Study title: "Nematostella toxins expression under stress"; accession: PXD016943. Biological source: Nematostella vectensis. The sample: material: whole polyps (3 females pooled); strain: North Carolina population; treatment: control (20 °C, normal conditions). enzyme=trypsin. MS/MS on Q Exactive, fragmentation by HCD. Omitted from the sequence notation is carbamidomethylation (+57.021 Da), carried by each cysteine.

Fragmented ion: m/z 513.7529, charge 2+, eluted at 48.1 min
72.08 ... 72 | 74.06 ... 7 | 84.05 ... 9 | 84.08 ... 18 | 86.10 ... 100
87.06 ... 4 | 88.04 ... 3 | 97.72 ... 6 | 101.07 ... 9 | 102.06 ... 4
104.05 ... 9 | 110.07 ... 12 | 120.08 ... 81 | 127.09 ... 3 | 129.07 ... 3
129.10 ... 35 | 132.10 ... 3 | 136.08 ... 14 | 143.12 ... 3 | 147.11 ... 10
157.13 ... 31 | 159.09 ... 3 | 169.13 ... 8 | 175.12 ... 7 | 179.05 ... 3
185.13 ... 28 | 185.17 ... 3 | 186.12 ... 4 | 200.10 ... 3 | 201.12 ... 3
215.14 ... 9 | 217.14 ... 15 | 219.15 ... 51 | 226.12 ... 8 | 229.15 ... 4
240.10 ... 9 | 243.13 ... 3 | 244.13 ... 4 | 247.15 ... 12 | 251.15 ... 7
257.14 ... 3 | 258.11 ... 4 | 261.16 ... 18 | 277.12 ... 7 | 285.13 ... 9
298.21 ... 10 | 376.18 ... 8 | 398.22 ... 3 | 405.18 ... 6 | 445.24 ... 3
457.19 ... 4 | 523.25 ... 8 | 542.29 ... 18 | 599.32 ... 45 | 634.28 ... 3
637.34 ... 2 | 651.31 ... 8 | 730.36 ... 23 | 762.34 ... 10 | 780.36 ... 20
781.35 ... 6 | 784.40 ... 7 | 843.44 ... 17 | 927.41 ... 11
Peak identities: 147.11 -> y1; 261.16 -> y2; 523.25 -> y4; 780.36 -> y6; 927.41 -> y7; 247.15 -> b2; 376.18 -> b3; 651.31 -> b5; 129.10 -> y1-H2O; 244.13 -> y2-NH3; 762.34 -> y6-H2O; 634.28 -> b5-NH3; 219.15 -> a2; 405.18 -> int(FEQ); 72.08 -> V immonium; 84.05 -> E-H2O immonium; 84.08 -> K-NH3 immonium; 87.06 -> N immonium; 88.04 -> D immonium; 101.07 -> Q immonium; 102.06 -> E immonium; 120.08 -> F immonium
Candidates:
1. VFEQFDNK (99%)
PTMs: none
Elemental formula: C47H67N11O15
Precursor mass error: +9.2 ppm
Matched intensity: 46%
Bonds covered: 7 of 7
Taxon: Nematostella vectensis